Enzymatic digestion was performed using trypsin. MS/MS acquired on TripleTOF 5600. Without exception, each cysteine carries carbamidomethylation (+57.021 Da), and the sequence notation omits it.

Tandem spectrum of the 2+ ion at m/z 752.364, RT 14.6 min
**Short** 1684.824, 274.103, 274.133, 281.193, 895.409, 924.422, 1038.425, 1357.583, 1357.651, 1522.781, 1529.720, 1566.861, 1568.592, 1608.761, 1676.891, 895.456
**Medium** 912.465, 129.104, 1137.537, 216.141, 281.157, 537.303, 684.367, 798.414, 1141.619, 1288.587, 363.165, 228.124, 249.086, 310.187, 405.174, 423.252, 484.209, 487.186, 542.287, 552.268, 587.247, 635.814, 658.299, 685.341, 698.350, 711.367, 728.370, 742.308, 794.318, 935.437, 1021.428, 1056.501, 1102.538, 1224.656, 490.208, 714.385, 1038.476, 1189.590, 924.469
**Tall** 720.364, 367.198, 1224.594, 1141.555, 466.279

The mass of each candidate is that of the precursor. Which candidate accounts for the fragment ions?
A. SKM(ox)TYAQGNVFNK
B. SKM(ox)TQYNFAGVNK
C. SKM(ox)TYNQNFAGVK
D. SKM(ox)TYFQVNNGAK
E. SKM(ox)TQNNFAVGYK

E, sequence SKM(ox)TQNNFAVGYK. Match counts for b and y ions: 3 for A, 4 for B, 3 for C, 3 for D and 11 for E.

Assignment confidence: confident, 99%
Fragment ions:
- 367.198: y3
- 537.303: y5
- 684.367: y6
- 798.414: y7
- 912.465: y8
- 1141.555: y10
- 1288.587: y11
- 363.165: b3
- 484.209: b8++
- 1038.476: b9
- 1137.537: b10
- 129.104: y1-H2O
- 1224.594: y11-CH4SO
- 1021.428: b9-NH3
- 720.364: prec-CH4SO++